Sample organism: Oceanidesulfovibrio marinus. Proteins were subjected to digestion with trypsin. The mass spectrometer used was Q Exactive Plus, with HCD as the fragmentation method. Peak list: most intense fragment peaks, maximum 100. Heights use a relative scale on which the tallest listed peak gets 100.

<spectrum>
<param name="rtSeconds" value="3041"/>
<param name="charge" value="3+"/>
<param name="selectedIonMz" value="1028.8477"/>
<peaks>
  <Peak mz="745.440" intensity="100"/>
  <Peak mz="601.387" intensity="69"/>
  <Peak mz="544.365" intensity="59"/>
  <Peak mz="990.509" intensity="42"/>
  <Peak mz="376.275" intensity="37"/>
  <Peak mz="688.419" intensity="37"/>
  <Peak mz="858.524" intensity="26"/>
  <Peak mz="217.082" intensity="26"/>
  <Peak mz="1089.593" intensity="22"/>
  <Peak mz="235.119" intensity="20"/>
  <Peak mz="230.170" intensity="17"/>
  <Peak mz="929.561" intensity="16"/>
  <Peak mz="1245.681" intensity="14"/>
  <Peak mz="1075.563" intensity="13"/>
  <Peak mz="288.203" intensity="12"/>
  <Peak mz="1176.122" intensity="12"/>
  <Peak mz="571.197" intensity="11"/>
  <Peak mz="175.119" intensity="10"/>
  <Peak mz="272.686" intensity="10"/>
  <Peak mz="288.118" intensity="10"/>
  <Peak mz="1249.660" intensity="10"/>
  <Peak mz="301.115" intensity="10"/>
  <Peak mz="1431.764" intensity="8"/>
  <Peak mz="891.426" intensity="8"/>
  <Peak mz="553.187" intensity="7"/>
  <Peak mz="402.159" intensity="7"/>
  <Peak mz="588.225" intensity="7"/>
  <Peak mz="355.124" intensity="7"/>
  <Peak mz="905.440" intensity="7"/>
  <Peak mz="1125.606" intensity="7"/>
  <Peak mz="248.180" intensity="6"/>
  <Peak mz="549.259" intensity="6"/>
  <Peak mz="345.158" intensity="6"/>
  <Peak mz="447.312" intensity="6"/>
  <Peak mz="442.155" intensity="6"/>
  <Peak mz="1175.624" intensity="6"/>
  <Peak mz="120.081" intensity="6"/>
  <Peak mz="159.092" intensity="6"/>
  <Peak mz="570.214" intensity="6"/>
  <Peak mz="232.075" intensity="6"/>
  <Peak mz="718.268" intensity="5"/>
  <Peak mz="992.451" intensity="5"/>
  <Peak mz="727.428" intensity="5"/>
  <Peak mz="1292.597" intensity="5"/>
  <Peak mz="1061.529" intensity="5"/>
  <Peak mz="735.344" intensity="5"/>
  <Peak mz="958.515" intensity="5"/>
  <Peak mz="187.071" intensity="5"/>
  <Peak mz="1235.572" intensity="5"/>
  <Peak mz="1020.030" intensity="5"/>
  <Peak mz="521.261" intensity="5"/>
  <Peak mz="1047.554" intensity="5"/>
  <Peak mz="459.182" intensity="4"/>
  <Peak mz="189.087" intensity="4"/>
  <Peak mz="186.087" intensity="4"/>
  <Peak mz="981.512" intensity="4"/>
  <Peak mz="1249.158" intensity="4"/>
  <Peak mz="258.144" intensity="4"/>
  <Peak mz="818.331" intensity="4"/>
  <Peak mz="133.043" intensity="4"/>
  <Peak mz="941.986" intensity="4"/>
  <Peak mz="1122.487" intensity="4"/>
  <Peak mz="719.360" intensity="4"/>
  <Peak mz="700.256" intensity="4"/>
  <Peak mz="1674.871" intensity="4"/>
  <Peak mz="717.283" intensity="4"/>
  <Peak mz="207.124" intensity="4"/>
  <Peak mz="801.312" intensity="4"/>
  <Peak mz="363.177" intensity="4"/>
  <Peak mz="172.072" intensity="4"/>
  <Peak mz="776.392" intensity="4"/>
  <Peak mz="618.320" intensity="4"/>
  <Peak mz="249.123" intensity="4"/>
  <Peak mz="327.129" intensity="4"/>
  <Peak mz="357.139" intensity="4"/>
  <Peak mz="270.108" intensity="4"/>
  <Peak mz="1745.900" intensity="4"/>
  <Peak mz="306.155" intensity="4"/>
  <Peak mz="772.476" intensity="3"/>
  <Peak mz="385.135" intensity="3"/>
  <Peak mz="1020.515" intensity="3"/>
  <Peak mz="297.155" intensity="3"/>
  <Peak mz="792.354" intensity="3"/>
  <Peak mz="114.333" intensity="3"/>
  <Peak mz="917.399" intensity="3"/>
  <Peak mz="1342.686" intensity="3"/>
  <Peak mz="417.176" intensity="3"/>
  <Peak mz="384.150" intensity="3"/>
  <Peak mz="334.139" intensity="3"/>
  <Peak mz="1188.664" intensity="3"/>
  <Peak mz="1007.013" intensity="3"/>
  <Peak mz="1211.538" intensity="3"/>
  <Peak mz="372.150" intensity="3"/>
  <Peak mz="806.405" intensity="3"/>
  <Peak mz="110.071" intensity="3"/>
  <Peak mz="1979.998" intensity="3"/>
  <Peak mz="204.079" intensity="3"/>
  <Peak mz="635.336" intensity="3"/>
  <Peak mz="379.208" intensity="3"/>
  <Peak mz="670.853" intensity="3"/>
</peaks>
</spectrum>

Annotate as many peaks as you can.
110.071 imm(H) | 120.081 imm(F) | 133.043 imm(C(cam)) | 159.092 imm(W) | 172.072 NG internal | 186.087 AN internal | 187.071 DA internal | 189.087 a2 | 204.079 C[Carbamidomethyl]A-CO internal | 207.124 PH-CO internal | 217.082 b2 | 230.170 tag ion | 232.075 C[Carbamidomethyl]A internal | 235.119 PH internal | 249.123 FT internal | 258.144 TVG internal | 270.108 b3-H2O | 272.686 y3 2+ | 288.118 b3 | 301.115 DAN internal | 306.155 PHA internal | 334.139 GEF internal | 345.158 C[Carbamidomethyl]AL internal | 363.177 PHAG internal | 372.150 ANGE internal | 376.275 y1 | 384.150 b4-H2O | 385.135 b4-NH3 | 402.159 b4 | 442.155 b5-NH3 | 447.312 y2 | 459.182 b5 | 544.365 y3 | 549.259 PHAGW internal | 570.214 b6-H2O | 571.197 b6-NH3 | 588.225 b6 | 601.387 y4 | 688.419 y5 | 717.283 b7-H2O | 718.268 b7-NH3 | 727.428 y6-H2O | 745.440 y6 | 818.331 b8-H2O | 858.524 y7 | 917.399 b9-H2O | 929.561 y8 | 941.986 y16 2+ | 981.512 y17-H2O 2+ | 990.509 y17 2+ | 1075.563 y19 2+ | 1089.593 y9 | 1175.624 y21 2+ | 1176.122 y21 2+ isotope | 1188.664 y10 | 1245.681 y11 | 1249.158 y22 2+ | 1249.660 y22 2+ isotope | 1431.764 y12 | 1674.871 y14 | 1745.900 y15 | 1979.998 y17

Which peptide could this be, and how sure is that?
TDANGEFTVGIPHAGWWGVC[Carbamidomethyl]ALGSGPAK[TMT6plex] (very high)

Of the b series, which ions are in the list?
b2, b3, b4, b5 and b6.

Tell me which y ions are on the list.
y1, y2, y3, y4, y5, y6, y7, y8, y9, y10, y11, y12, y14, y15, y16, y17, y19, y21 and y22.